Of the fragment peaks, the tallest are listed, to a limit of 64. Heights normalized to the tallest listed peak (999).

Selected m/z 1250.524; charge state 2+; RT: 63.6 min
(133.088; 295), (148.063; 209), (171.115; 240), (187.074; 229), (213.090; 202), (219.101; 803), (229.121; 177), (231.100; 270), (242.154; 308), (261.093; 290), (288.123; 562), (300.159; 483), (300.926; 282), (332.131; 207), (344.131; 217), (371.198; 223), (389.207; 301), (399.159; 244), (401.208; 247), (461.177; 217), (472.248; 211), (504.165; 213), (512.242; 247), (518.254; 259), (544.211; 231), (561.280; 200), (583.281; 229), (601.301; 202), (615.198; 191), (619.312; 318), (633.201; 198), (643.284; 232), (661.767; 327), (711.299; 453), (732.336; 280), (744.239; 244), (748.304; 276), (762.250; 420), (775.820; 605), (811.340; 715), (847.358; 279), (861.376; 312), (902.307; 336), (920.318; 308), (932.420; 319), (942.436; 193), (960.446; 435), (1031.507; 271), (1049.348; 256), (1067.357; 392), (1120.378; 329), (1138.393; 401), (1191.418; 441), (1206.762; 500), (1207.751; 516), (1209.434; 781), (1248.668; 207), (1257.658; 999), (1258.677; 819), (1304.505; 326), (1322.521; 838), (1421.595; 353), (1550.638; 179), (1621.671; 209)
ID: TDGDDEESAM[Oxidation]AAIVEAMETEGLAE
Posterior probability: 0.90
Not ruled out: none in contention
Modifications: oxidation on M10 | Molecular formula: C99H158N24O47S2 | Intensity explained: 57% | Bond coverage: 16 of 23 | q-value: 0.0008 | Organism: Leuconostoc gelidum | Residues the ladder does not order: T1-D5, S8-A9, M17-E18, G21-L22
Matched peaks: 148.063 -> y1, 171.115 -> GL internal, 187.074 -> EG internal, 213.090 -> ET-H2O internal, 219.101 -> y2, 229.121 -> VE internal, 231.100 -> ET internal, 242.154 -> GLA internal, 261.093 -> ME internal, 288.123 -> ESA internal, 300.159 -> VEA internal, 332.131 -> EAM internal, 371.198 -> y4-H2O, 389.207 -> y4, 401.208 -> TEGL internal, 461.177 -> EAME internal, 504.165 -> b5, 518.254 -> y5, 615.198 -> b6-H2O, 619.312 -> y6, 633.201 -> b6, 744.239 -> b7-H2O, 762.250 -> b7, 861.376 -> y8-H2O, 902.307 -> b9-H2O, 920.318 -> b9, 932.420 -> y9-H2O, 1049.348 -> b10-H2O, 1067.357 -> b10, 1120.378 -> b11-H2O, 1138.393 -> b11, 1191.418 -> b12-H2O, 1209.434 -> b12, 1304.505 -> b13-H2O, 1322.521 -> b13, 1421.595 -> b14, 1550.638 -> b15, 1621.671 -> b16

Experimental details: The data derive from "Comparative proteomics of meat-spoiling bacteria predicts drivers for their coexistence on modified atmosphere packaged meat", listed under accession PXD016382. Sample conditions: material: bacterial cells; medium: meat simulation medium; time: exponential growth phase. Proteolysis was carried out with trypsin. Acquisition details: instrument Q Exactive HF-X, fragmentation HCD.